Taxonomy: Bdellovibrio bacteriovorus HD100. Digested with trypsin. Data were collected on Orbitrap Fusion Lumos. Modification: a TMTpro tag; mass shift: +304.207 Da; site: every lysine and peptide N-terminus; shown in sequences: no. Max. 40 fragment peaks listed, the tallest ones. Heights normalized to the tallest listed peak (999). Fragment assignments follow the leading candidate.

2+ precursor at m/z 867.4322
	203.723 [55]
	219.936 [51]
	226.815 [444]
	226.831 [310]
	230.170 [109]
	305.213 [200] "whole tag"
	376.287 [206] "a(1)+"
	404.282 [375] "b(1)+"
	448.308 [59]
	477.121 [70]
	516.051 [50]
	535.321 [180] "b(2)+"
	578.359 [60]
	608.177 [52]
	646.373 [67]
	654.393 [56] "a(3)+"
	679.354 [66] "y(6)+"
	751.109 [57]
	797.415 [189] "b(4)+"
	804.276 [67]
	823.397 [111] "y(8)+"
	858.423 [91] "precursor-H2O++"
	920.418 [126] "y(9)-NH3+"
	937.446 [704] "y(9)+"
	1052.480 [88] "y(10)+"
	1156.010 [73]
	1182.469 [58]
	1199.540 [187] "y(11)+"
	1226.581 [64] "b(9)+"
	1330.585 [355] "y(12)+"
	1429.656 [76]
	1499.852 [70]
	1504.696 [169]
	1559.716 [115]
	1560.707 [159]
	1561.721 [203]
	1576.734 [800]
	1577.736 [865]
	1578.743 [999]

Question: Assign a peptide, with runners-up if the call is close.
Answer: VMFDNGSGNYLGR
Estimated probability: 99%